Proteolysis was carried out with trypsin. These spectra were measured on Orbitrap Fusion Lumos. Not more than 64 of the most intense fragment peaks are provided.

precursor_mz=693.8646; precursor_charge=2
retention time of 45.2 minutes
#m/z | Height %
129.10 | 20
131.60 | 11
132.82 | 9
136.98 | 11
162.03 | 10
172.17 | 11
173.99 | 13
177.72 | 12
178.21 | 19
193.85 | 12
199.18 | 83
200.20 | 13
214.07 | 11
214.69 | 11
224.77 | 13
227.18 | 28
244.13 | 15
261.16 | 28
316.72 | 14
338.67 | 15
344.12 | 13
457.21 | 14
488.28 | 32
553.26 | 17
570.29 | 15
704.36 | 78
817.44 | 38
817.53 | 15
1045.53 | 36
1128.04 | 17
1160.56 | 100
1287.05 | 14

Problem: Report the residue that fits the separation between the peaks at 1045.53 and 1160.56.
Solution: Here the gap is 115.03, a match for aspartate (D) with its residue mass of 115.03.

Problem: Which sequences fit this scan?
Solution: ILDNNLSENINK - confident

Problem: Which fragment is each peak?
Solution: {"129.10": "y1-H2O+", "199.18": "a2+", "227.18": "b2+", "244.13": "y2-NH3+", "261.16": "y2+", "344.12": "internal DNN", "457.21": "internal LDNN", "488.28": "y4+", "553.26": "b5-NH3+", "570.29": "b5+", "704.36": "y6+", "817.44": "y7+", "1045.53": "y9+", "1160.56": "y10+"}

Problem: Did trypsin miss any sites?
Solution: None.

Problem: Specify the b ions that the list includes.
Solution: b2 and b5.

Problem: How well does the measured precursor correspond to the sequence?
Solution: -0.3 ppm, based on a calculated m/z of 693.8648.